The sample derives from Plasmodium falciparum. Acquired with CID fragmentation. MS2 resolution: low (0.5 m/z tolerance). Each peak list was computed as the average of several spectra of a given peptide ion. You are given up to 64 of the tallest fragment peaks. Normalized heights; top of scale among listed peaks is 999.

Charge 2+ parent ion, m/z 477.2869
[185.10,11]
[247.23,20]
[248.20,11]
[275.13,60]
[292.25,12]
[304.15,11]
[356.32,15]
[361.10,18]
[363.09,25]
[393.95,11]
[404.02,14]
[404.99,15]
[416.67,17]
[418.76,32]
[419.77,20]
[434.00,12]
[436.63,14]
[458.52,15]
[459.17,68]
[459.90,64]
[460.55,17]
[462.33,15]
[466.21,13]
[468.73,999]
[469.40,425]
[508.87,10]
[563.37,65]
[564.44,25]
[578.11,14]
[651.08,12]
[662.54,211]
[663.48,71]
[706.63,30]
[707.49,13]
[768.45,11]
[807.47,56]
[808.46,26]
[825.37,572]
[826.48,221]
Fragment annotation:
parent-H2O++: 468.73
y7: 825.37
y7 M+1: 826.48
y6: 662.54
y6 M+1: 663.48
y5: 563.37
b2-NH3: 275.13
b6: 706.63
a3: 363.09
y5 M+1: 564.44
b6 M+1: 707.49
Peptide matches:
1. KYVTTLTK (firm)
Mods: none | Share of listed intensity explained: 70% | Protein: High molecular weight rhoptry protein 2 (RhopH2, C0H571) | Location: 370-377 | Order not fixed by the main ion series: T4-L6, T7-K8